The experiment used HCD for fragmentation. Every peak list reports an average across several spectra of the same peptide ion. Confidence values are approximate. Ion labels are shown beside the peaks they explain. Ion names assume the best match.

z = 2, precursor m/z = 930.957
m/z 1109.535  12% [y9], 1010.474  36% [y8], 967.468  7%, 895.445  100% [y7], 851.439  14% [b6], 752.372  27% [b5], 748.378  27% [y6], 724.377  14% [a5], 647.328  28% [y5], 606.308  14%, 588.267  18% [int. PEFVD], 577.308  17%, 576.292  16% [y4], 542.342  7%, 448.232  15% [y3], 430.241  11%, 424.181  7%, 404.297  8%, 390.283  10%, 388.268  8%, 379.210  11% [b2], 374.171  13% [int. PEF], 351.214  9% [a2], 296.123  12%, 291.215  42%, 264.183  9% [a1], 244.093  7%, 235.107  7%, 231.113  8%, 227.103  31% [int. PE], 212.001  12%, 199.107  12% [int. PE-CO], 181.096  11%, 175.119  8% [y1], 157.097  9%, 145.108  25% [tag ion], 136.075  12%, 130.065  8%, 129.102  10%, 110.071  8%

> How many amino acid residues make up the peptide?
Peptide length = 14 residues.

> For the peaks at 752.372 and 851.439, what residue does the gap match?
Peak-to-peak difference 99.067; matches valine (V), residue mass 99.068.

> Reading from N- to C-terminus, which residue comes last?
R, that is, arginine.

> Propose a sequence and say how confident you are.
(+144.10)-FSPEFVDFTAQC(+57.02)LR (0.99)

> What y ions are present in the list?
y1, y3, y4, y5, y6, y7, y8 and y9.

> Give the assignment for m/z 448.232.
m/z 448.232 is identified as y3, representing the last 3 residues (CLR), charge 1+.

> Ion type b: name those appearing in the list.
b2, b5 and b6.